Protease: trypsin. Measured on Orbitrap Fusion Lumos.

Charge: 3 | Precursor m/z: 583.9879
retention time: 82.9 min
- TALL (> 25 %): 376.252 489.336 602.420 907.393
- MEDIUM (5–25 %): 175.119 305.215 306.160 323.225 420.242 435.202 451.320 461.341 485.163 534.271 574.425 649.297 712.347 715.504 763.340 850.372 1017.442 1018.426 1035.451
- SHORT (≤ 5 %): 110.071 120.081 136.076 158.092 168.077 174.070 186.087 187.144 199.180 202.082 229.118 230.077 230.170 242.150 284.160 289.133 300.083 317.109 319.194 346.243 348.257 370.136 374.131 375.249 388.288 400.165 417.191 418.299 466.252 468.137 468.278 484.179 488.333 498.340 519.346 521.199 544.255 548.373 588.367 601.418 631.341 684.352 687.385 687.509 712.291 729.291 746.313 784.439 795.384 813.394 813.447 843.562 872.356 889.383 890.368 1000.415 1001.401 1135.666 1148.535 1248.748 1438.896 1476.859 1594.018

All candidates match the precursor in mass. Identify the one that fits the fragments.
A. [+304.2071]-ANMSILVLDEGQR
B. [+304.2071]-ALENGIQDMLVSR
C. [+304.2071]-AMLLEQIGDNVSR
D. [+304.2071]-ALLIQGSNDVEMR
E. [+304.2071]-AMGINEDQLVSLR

Answer: D

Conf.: high
Matched peaks: y1-NH3 158.092 | y1 175.119 | int QG 186.087 | int SN 202.082 | int VE 229.118 | int ND 230.077 | int IQ 242.150 | y2-NH3 289.133 | cleaved tag 305.215 | y2 306.160 | int SND 317.109 | a1 348.257 | int GSND 374.131 | b1 376.252 | y3-H2O 417.191 | y3 435.202 | a2 461.341 | b2 489.336 | y4 534.271 | a3 574.425 | b3 602.420 | y5 649.297 | a4 687.509 | b4 715.504 | y6-NH3 746.313 | y6 763.340 | b5 843.562 | y7 850.372 | y8-H2O 889.383 | y8-NH3 890.368 | y8 907.393 | y9-H2O 1017.442 | y9-NH3 1018.426 | y9 1035.451 | y10 1148.535